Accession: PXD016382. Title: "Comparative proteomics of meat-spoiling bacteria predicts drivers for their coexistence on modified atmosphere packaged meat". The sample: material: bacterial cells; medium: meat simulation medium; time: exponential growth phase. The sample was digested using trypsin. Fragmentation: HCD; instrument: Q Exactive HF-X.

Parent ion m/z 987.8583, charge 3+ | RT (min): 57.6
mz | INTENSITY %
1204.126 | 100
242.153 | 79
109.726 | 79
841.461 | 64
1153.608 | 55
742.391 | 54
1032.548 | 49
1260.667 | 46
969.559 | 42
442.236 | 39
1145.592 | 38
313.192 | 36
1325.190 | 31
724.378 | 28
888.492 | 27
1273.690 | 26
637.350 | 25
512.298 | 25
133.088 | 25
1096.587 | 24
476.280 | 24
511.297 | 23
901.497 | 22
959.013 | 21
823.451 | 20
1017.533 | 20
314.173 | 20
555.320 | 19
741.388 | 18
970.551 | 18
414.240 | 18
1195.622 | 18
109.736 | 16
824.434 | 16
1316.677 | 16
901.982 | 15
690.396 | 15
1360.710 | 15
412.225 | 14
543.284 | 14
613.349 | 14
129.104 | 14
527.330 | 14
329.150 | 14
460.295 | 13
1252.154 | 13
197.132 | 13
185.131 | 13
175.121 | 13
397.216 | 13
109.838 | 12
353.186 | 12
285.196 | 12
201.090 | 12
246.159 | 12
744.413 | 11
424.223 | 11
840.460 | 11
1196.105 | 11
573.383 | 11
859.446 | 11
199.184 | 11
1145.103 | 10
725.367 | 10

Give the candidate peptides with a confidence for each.
GALAELTNQFDSNLTIKQEGEEITIAR, probability 0.99

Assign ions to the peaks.
1204.126: y(21)(2+)
242.153: b(3)
1153.608: y(20)(2+)
1032.548: y(18)(2+)
1260.667: y(22)(2+)
442.236: b(5)
1145.592: y(10)
313.192: b(4)
1325.190: y(23)(2+)
888.492: y(8)
1273.690: y(11)
637.350: y(11)(2+)
1096.587: y(19)(2+)
901.497: y(16)(2+)
959.013: y(17)(2+)
1017.533: y(9)
314.173: LAE internal
555.320: b(6)
414.240: a(5)
1195.622: y(21)-17(2+)
1316.677: y(23)-17(2+)
1360.710: y(24)(2+)
527.330: a(6)
460.295: y(4)
1252.154: y(22)-17(2+)
185.131: AL internal
175.121: y(1)
285.196: a(4)
201.090: AE internal
246.159: y(2)
744.413: y(13)(2+)
424.223: b(5)-18
573.383: y(5)

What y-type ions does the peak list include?
y1, y2, y4, y5, y8, y9, y10, y11, y13, y16, y17, y18, y19, y20, y21, y22, y23 and y24.